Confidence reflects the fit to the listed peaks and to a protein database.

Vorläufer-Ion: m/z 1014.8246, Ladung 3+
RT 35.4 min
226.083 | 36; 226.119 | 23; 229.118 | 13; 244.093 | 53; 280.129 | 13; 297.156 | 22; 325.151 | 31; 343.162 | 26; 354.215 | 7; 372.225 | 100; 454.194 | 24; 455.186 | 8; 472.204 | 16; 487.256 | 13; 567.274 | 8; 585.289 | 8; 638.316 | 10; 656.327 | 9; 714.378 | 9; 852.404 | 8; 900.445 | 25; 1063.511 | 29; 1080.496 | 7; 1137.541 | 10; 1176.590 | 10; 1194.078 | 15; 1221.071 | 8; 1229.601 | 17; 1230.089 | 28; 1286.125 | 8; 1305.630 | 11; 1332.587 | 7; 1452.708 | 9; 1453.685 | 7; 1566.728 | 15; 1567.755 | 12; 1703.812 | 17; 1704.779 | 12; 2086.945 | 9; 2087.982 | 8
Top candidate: ENVELALNNNDIHNFEIYGENLDPQK, probability 99%
Modified residues: none | Formula: C132H200N36O47 | Theoretical neutral mass: 3041.4367 Da | Intensity explained: 83% | Bond coverage: 17 of 25 | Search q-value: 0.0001 | Observed mass: 3041.452 Da
Ions assigned:
| m/z | ion |
|---|---|
| 372.225 | y3 |
| 487.256 | y4 |
| 714.378 | y6 |
| 900.445 | y8 |
| 1063.511 | y9 |
| 1176.590 | y10 |
| 1305.630 | y11 |
| 1452.708 | y12 |
| 1566.728 | y13 |
| 1703.812 | y14 |
| 852.404 | y14++ |
| 1080.496 | y18++ |
| 1137.541 | y19++ |
| 1194.078 | y20++ |
| 1229.601 | y21++ |
| 1286.125 | y22++ |
| 244.093 | b2 |
| 343.162 | b3 |
| 472.204 | b4 |
| 585.289 | b5 |
| 656.327 | b6 |
| 354.215 | y3-H2O |
| 1221.071 | y21-NH3++ |
| 226.083 | b2-H2O |
| 325.151 | b3-H2O |
| 454.194 | b4-H2O |
| 455.186 | b4-NH3 |
| 567.274 | b5-H2O |
| 638.316 | b6-H2O |
| 226.119 | int(PQ) |
| 229.118 | int(VE) |

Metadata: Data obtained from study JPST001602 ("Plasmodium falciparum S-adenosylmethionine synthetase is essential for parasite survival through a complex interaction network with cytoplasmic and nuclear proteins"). Biotin labelling (50 µM); streptavidin bead enrichment; SP3 tryptic digestion; nanoLC on HSS-T3 C18 with a 40-min gradient; Orbitrap Exploris 480 positive-mode DDA Top10; label-free quantification in MaxQuant; three technical replicates. Recorded for this sample: organism: Plasmodium falciparum; strain: NF54; extract: streptavidin pull-down of biotinylated proteins; method: nanoLC-MS/MS Orbitrap Exploris 480 DDA positive mode. Protease used: trypsin. The technique used to fragment the peptides was HCD.